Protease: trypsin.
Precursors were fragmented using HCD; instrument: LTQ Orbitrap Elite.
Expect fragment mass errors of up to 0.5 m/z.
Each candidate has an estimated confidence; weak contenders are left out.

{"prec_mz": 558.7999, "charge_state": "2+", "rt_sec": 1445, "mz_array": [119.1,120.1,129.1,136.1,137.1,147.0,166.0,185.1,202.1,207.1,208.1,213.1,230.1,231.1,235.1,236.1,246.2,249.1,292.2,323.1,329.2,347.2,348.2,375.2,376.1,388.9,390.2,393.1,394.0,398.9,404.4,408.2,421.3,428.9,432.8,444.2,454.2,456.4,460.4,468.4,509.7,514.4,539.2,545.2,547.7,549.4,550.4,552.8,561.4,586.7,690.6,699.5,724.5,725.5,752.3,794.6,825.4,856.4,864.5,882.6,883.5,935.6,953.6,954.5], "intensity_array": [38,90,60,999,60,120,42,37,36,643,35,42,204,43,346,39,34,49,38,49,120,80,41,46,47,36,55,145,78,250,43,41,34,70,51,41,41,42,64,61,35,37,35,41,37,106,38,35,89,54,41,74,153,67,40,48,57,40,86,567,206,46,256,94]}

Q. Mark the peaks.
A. 129.1 = y1-H2O, 147.0 = y1, 207.1 = a2, 235.1 = b2, 246.2 = y2, 292.2 = b3, 329.2 = y3-H2O, 347.2 = y3, 375.2 = b4-H2O, 393.1 = b4, 460.4 = y4, 561.4 = y5, 724.5 = y6, 725.5 = y6 13C, 825.4 = y7, 864.5 = y8-H2O, 882.6 = y8, 883.5 = y8 13C, 935.6 = y9-H2O, 953.6 = y9, 954.5 = y9 13C

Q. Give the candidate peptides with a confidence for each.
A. YAGTYTLTVK (99%)

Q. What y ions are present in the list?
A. y1, y2, y3, y4, y5, y6, y7, y8 and y9.

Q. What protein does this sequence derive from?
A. Uncharacterized protein (Ccel_1475, B8I203, Ruminiclostridium cellulolyticum), residues 246 to 255.